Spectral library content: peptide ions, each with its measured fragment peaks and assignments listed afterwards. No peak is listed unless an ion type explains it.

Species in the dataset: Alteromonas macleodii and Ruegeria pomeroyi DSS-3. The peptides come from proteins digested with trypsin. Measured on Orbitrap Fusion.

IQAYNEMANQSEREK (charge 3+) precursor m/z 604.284
{225.123, 100}[b_2-NH3] {242.150, 96}[b_2]
{313.187, 26}[b_3] {349.151, 23}[internal AYN]
{375.133, 20}[internal NEM] {407.156, 19}[internal YNE]
{432.256, 32}[y_3] {478.194, 28}[internal AYNE]
{481.239, 13}[y_8++] {546.761, 20}[y_9++]
{602.272, 13}[y_10-H2O++] {648.330, 52}[y_5]
{659.790, 12}[y_11-NH3++] {668.299, 33}[y_11++]
{749.831, 28}[y_12++] {759.367, 16}[y_6-NH3]
{776.390, 33}[y_6] {776.841, 12}[y_13-NH3++]
{785.351, 73}[y_13++] {840.374, 18}[y_14-H2O++]
{840.869, 43}[y_14-NH3++] {873.409, 23}[y_7-NH3]
{890.431, 70}[y_7] {943.461, 11}[y_8-H2O]
{944.440, 25}[y_8-NH3] {961.469, 100}[y_8]
{1075.473, 13}[y_9-NH3] {1092.509, 68}[y_9]
{1204.532, 11}[y_10-NH3] {1221.552, 28}[y_10]
{1335.594, 30}[y_11]
Chance of being right: 0.99

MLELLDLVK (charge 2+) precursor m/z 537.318
{185.165, 2}[internal LV-CO] {199.180, 1}[internal LL-CO]
{201.123, 3}[internal LD-CO] {213.160, 1}[internal LV]
{215.139, 8}[internal LE-CO] {217.137, 100}[a_2]
{225.123, 1}[internal LE-H2O] {227.175, 2}[internal LL]
{229.118, 8}[internal LD] {243.134, 12}[internal LE]
{245.132, 21}[b_2] {246.181, 8}[y_2]
{328.187, 2}[internal DLV] {338.207, 4}[internal LEL-H2O]
{342.202, 17}[internal LLD] {356.217, 5}[internal LEL]
{359.265, 11}[y_3] {374.174, 7}[b_3]
{441.269, 4}[internal LDLV] {455.287, 4}[internal LLDL]
{471.245, 14}[internal ELLD] {474.292, 10}[y_4]
{587.376, 11}[y_5] {700.460, 17}[y_6]
{811.491, 7}[y_7-H2O] {829.502, 37}[y_7]
{942.587, 12}[y_8]
Chance of being right: 0.99